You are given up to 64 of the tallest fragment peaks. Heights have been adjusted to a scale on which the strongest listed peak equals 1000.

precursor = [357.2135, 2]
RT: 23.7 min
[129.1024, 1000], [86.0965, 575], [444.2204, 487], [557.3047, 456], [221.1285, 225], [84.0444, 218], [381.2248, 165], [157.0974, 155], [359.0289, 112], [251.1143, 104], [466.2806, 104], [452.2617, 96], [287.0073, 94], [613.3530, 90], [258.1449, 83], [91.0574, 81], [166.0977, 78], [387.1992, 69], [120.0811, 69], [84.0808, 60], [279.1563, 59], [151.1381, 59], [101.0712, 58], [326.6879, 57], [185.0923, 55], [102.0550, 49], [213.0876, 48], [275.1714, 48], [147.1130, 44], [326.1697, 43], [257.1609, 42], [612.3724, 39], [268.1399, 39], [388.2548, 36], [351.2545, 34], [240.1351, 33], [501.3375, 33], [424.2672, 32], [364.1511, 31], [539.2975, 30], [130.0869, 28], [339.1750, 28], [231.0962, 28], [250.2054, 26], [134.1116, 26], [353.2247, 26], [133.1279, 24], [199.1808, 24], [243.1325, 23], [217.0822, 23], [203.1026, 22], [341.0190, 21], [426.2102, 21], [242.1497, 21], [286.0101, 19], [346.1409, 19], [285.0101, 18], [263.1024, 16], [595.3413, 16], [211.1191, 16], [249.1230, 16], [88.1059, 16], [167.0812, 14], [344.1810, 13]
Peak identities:
147.1130: y1
275.1714: y3
388.2548: y4
501.3375: y5
213.0876: b2
326.1697: b3
129.1024: y1-H2O
130.0869: y1-NH3
257.1609: y3-H2O
258.1449: y3-NH3
84.0444: a1
185.0923: a2
242.1497: internal LGA
84.0808: imm. K-NH3
86.0965: imm. L/I
101.0712: imm. Q
Rank 1: [-17.0265]-QTLLGAK - 0.95
Modifications: cyclisation to pyroglutamate on the N-terminus
Theoretical neutral mass: 712.4119 Da
Explained intensity: 42%
Bonds covered: 4 of 6
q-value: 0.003
From protein: Rho GTPase-activating protein 21 (ARHGAP21, Q5T5U3)
Residues: 1083-1089
Measured neutral mass: 712.412 Da
Order not fixed by the main ion series: Q1-T2, G5-A6

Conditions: Species of origin: Homo sapiens. Recorded for this sample: strain: HAP1; material: cells; dose: 5 µM; time: 4 hours; extract: diGly (ubiquitin remnant) peptide enrichment. Protease for the digest: trypsin. Spectra were acquired by HCD fragmentation; the instrument was Q Exactive Plus.